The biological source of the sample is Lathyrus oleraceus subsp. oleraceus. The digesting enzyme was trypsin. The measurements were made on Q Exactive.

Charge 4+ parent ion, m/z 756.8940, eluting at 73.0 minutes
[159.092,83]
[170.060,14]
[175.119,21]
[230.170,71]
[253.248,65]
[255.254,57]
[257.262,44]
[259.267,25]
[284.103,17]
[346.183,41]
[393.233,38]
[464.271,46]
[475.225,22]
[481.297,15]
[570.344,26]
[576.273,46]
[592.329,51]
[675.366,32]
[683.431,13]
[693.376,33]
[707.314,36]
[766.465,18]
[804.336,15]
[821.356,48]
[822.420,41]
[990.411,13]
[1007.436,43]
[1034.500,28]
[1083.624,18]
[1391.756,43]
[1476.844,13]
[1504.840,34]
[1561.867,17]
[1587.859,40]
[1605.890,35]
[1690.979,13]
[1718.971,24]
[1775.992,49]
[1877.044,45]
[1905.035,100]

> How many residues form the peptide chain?
Peptide length = 22 residues.

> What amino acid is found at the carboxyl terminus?
Arginine (R).

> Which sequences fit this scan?
[+229.1629]-YAQTEPDK[+229.1629]LTLGEIWNMTEGNR
Match probability: 99%
Could also be: none

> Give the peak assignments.
159.092: Imm-W, 175.119: y1, 230.170: tag ion, 346.183: y3, 393.233: b1, 464.271: b2, 475.225: y4, 570.344: internal PDK[+229.1629], 576.273: y5, 592.329: b3, 675.366: b4-H2O, 683.431: internal PDK[+229.1629]L, 693.376: b4, 707.314: y6, 804.336: y7-NH3, 821.356: y7, 822.420: b5, 990.411: y8-NH3, 1007.436: y8, 1034.500: b7, 1391.756: b8, 1476.844: a9, 1504.840: b9, 1605.890: b10, 1690.979: a11, 1718.971: b11, 1775.992: b12, 1877.044: a13, 1905.035: b13

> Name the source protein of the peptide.
Peroxygenase (KIW84_063752, A0A9D4W9R0, Pisum sativum), residues 160 to 181.

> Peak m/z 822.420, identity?
The peak at m/z 822.420 is the ion b5, which here means the first 5 residues (YAQTE), charge 1+.

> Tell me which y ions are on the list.
y1, y3, y4, y5, y6, y7 and y8.

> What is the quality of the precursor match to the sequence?
The error is +1.3 ppm, given a calculated m/z of 756.8930.